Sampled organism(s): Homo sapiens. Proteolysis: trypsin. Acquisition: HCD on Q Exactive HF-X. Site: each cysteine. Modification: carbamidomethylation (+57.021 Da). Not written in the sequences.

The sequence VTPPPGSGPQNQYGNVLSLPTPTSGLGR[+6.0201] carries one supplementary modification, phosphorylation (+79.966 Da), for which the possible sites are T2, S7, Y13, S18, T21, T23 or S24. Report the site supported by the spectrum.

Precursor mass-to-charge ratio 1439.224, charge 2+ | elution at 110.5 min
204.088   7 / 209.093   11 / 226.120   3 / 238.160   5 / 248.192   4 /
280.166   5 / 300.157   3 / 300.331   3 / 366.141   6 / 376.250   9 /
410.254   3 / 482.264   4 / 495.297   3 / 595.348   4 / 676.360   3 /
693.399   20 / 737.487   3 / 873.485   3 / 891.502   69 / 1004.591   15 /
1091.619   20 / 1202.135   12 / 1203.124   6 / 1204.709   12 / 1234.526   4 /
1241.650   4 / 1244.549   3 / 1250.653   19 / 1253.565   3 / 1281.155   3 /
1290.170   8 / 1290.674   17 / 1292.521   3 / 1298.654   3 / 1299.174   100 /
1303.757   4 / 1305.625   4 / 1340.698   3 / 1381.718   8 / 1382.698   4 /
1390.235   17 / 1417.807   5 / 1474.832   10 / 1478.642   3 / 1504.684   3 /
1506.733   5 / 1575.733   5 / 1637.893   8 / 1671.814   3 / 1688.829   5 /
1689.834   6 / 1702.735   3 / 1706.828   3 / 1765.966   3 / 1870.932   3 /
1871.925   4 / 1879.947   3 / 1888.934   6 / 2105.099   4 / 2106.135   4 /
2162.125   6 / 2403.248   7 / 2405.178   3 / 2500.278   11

On the basis of y24 2+ at 1202.135, y25 2+ at 1250.653 and y26 2+ at 1299.174, the site that fits is T2, not S7. There is a fit between y24 2+ at 1202.135, y25 2+ at 1250.653 and y26 2+ at 1299.174 and T2, and none between y24 2+ at 1202.135, y25 2+ at 1250.653 and y26 2+ at 1299.174 and Y13. Ion evidence (y11 at 1091.619, y25 2+ at 1250.653 and y26 2+ at 1299.174) fits T2, not S18. The peptide is VT[+79.9663]PPPGSGPQNQYGNVLSLPTPTSGLGR[+6.0201]; the site is T2.

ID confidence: 99%
Fragment assignments: 1299.17 -> y26 2+; 891.50 -> y9; 1091.62 -> y11; 693.40 -> y7; 1250.65 -> y25 2+; 1390.24 -> parent-H3PO4 2+; 1290.67 -> y26-NH3 2+; 1004.59 -> y10; 1204.71 -> y12; 1202.14 -> y24 2+; 2500.28 -> y25; 1474.83 -> y15; 1637.89 -> y16; 1290.17 -> y26-H2O 2+; 2403.25 -> y24; 1689.83 -> b17-H3PO4 isotope; 1888.93 -> b19-H3PO4; 2162.13 -> y21; 1688.83 -> b17-H3PO4; 280.17 -> b3-H3PO4; 238.16 -> y2; 1575.73 -> b16-H3PO4; 1417.81 -> y14; 2105.10 -> y20; 1303.76 -> y13; 1305.63 -> b13-H3PO4; 1241.65 -> y25-H2O 2+; 300.16 -> int. TPT; 226.12 -> int. PQ; 873.49 -> y9-H2O; 495.30 -> y5; 1765.97 -> y17; 1340.70 -> y27-H3PO4 2+; 676.36 -> y7-NH3